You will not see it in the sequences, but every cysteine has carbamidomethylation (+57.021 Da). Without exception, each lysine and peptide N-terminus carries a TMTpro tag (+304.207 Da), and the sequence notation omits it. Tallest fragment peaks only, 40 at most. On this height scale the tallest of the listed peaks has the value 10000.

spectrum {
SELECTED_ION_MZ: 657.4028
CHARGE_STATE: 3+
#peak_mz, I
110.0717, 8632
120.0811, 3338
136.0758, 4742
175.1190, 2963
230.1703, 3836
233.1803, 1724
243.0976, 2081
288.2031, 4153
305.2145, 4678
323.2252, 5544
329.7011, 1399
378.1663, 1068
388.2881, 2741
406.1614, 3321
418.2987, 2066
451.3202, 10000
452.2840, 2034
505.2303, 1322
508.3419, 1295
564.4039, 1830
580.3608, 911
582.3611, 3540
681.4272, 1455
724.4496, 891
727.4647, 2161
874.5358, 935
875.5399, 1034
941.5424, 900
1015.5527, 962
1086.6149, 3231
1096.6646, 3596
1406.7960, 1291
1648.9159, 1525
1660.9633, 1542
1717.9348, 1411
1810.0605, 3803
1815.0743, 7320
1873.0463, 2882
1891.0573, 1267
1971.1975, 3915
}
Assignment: FKPDFYLK (secure)
PTMs: only the fixed ones | From protein: Cytokine-like nuclear factor N-PAC (GLYR1, A0A9F5IM24) | Location: 417-424 | Organism: Python bivittatus | Residues the ladder does not order: P3-D4
What each peak is: 120.0811 immonium F, 136.0758 immonium Y, 305.2145 tag ion, 451.3202 y1, 452.2840 b1, 564.4039 y2, 727.4647 y3, 874.5358 y4, 875.5399 y4 iso1, 1086.6149 y6, 1096.6646 b4, 1406.7960 b6

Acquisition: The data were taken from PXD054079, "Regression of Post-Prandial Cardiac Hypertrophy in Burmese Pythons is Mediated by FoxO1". Species sampled: Python bivittatus. Recorded for this sample: material: heart ventricle tissue; mixed: pooled feeding timepoints (TMT multiplex). The protein sample was treated with trypsin for digestion. The instrument was Q Exactive HF-X. Fragment peaks have been charge-reduced to 1+ wherever their charge could be determined.